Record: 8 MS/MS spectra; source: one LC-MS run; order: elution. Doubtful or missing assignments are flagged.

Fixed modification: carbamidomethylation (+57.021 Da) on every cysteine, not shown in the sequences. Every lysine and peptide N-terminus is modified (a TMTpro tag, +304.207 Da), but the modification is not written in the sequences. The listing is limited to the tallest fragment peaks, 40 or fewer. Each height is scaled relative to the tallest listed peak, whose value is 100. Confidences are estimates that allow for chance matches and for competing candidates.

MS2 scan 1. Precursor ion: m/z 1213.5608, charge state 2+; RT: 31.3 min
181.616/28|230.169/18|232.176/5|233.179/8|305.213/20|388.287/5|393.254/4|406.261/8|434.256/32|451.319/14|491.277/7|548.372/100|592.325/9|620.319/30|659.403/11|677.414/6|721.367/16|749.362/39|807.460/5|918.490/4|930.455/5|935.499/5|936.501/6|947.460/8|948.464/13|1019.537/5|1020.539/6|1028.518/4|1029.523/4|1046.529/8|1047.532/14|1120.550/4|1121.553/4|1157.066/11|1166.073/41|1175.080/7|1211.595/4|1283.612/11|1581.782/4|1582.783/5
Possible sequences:
  EGEEPTVYS(+79.97)DEEEPK	55%
  EGEEPTVY(+79.97)SDEEEPK	40%
Same sequence; the site is what is uncertain.
Protein's organism: Homo sapiens
Annotated peaks, taking the likeliest candidate:
y1	451.319
y2	548.372
y3	677.414
y5	935.499
b1	434.256
b2	491.277
b3	620.319
b4	749.362
b6	947.460
b7	1046.529
y3-H2O	659.403
b7-H2O	1028.518
a1	406.261
a3	592.325
a4	721.367
whole tag	305.213
y5+i	936.501
b7-H2O+i	1029.523

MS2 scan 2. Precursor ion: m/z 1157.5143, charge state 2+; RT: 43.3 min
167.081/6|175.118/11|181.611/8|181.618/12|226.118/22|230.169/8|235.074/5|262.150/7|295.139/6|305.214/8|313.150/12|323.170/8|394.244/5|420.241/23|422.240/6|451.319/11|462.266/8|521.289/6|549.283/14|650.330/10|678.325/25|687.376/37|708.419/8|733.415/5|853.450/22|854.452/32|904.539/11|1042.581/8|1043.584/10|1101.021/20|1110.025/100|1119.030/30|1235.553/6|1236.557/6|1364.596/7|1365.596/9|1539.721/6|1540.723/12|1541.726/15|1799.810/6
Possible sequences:
  DEEPSGWEEPS(+79.97)PQSISR	98%
Calculated mass: 2313.0123 Da; Precursor mass error: +0.8 ppm; Bond coverage: 7 of 16; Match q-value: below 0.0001; Protein's organism: Homo sapiens
Annotated peaks:
y1	175.118
y2	262.150
y4	462.266
y6	687.376
b1	420.241
b2	549.283
b3	678.325
y8-H3PO4	853.450
a2	521.289
a3	650.330
PQS-H2O internal	295.139
PQS internal	313.150
whole tag	305.214

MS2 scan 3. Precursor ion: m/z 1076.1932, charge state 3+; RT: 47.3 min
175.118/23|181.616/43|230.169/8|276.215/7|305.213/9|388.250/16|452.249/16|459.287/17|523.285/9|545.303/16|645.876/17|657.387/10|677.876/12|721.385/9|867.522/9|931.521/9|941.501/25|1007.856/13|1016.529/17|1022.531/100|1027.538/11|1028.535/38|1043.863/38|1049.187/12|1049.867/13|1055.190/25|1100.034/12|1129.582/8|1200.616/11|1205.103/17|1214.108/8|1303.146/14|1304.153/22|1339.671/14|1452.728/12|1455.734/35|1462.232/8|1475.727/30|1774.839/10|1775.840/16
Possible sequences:
  M(+15.99)APTPIPTRS(+79.97)PSDSSTASTPVAEQIER	80%
  M(+15.99)APTPIPT(+79.97)RSPSDSSTASTPVAEQIER	10%
Same sequence; the site is what is uncertain.
Protein's organism: Homo sapiens
Annotated peaks, taking the likeliest candidate:
y1	175.118
y4	545.303
y8	941.501
y10	1129.582
y11	1200.616
y14	1475.727
y17	1774.839
b1	452.249
b2	523.285
b4	721.385
b6	931.521
b10	1452.728
b2-CH4SO	459.287
b4-CH4SO	657.387
b6-CH4SO	867.522
b10-H3PO4²⁺	677.876
whole tag	305.213
y17+i	1775.840

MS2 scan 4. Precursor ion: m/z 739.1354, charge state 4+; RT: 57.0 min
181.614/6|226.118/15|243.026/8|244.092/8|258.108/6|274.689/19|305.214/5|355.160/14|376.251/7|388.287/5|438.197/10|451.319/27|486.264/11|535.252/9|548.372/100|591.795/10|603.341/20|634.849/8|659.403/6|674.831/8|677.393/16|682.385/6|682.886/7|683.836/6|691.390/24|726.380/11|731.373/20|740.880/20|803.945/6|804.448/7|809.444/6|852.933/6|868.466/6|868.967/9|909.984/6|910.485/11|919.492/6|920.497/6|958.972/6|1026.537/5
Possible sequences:
  ASAS(+79.97)PDRIPSLPQETVDQEPK	80%
  AS(+79.97)ASPDRIPSLPQETVDQEPK	15%
Same sequence; the site is what is uncertain.
Protein's organism: Homo sapiens
Annotated peaks, taking the likeliest candidate:
y1	451.319
y2	548.372
y2²⁺	274.689
y5	920.497
b1	376.251
b7²⁺	535.252
b8²⁺	591.795
b10²⁺	683.836
b13²⁺	852.933
y3-H2O	659.403
b4-H3PO4	603.341
b7-H3PO4²⁺	486.264
b10-H3PO4²⁺	634.849
b10-H2O²⁺	674.831
b11-H3PO4²⁺	691.390
b11-H2O²⁺	731.373
b13-H3PO4²⁺	803.945
b14-H3PO4²⁺	868.466
b15-H2O²⁺	958.972
PQ internal	226.118
DQ internal	244.092
QE internal	258.108
PQE internal	355.160
whole tag	305.214
b13-H3PO4²⁺+i	804.448
b14-H3PO4²⁺+i	868.967

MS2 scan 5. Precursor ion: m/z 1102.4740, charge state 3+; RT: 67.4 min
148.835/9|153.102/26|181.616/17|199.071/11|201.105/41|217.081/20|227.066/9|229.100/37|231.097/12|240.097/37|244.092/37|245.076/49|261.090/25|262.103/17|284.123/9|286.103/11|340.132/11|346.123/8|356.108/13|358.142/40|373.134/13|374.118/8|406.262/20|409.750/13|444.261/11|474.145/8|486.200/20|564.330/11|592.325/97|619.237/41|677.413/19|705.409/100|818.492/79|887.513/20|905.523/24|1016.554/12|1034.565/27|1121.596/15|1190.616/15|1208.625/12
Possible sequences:
  TGEILSESSMENDDEATEVTDEPMEQD	90%
Calculated mass: 3304.3931 Da; Precursor mass error: +2.1 ppm; Bond coverage: 10 of 26; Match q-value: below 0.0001; Protein's organism: Homo sapiens
Annotated peaks:
y2	262.103
y5	619.237
b1	406.262
b3	592.325
b4	705.409
b5	818.492
b6	905.523
b7	1034.565
b8	1121.596
b9	1208.625
y2-H2O	244.092
y2-NH3	245.076
y3-H2O	373.134
y3-NH3	374.118
b6-H2O	887.513
b7-H2O	1016.554
b9-H2O	1190.616
a3	564.330
a4	677.413
SE-H2O internal	199.071
PM-CO internal	201.105
SE internal	217.081
PM internal	229.100
TE internal	231.097
ME internal	261.090
EPM-H2O internal	340.132
TDE internal	346.123
EPM internal	358.142
ENDD internal	474.145
PMEQ internal	486.200

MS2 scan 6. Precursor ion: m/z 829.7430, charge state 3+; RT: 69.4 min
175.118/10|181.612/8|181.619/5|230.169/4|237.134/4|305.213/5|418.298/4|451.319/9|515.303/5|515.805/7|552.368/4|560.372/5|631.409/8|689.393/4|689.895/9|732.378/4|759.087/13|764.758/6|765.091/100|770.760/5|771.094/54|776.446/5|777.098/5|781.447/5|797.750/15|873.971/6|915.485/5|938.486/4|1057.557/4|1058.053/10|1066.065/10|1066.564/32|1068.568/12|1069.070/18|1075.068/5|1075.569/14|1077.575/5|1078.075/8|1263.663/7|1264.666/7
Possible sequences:
  LETGAPRPPAT(+79.97)VT(+79.97)NAVSWR	80%
  LETGAPRPPAT(+79.97)VTNAVS(+79.97)WR	10%
Same sequence; the site is what is uncertain.
Protein's organism: Homo sapiens
Annotated peaks, taking the likeliest candidate:
y1	175.118
y6	732.378
b1	418.298
b5	776.446
b7²⁺	515.303
b11-H3PO4²⁺	689.393
whole tag	305.213

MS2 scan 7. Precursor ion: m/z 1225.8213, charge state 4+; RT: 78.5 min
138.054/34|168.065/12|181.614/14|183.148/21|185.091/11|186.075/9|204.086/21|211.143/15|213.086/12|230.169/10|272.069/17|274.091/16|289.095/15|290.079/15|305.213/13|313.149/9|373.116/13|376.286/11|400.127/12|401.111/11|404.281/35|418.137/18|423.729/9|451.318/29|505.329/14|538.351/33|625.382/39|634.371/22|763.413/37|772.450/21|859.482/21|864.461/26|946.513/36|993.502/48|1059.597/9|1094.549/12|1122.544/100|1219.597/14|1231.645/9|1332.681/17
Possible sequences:
  VTEETEEPIVECQECETEVSPSQTGGSSGDLGDISSFSSK	90%
Calculated mass: 4899.2571 Da; Precursor mass error: -0.2 ppm; Bond coverage: 17 of 39; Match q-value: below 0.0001; Protein's organism: Homo sapiens
Annotated peaks:
y1	451.318
y2	538.351
y3	625.382
y4	772.450
y5	859.482
y6	946.513
y7	1059.597
y9	1231.645
b1	404.281
b2	505.329
b3	634.371
b4	763.413
b5	864.461
b6	993.502
b7	1122.544
b8	1219.597
b9	1332.681
a1	376.286
a7	1094.549
PI-CO internal	183.148
SP internal	185.091
PI internal	211.143
EC-H2O internal	272.069
CQ internal	289.095
EC internal	290.079
PSQ internal	313.149
ECQ-H2O internal	400.127
ECQ internal	418.137
whole tag	305.213

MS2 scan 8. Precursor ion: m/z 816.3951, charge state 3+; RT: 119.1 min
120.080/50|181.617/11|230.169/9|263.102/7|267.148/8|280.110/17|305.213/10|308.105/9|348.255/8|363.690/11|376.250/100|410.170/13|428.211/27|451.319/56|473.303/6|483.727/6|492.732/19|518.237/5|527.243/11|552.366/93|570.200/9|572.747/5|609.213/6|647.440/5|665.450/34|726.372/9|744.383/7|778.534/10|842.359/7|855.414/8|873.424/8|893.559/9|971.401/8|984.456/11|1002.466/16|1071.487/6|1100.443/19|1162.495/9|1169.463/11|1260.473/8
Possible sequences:
  APS(+79.97)SDEECFFDLLTK	55%
  APSS(+79.97)DEECFFDLLTK	45%
Same sequence; the site is what is uncertain.
Protein's organism: Homo sapiens
Annotated peaks, taking the likeliest candidate:
y1	451.319
y2	552.366
y3	665.450
y4	778.534
y5	893.559
b1	376.250
b2	473.303
b5	842.359
b6	971.401
b7	1100.443
b8	1260.473
y3-H2O	647.440
b5-H3PO4	744.383
b6-H3PO4	873.424
b7-H3PO4	1002.466
b8-H3PO4	1162.495
a1	348.255
FD internal	263.102
CF-CO internal	280.110
CF internal	308.105
FFD internal	410.170
CFFD internal	570.200
Imm-F	120.080
whole tag	305.213

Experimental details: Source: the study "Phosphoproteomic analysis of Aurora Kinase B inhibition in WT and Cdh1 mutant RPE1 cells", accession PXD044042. The analysed material came from Homo sapiens. The proteins had been digested by trypsin. Mass spectrometer: Orbitrap Eclipse. Fragmentation method: HCD.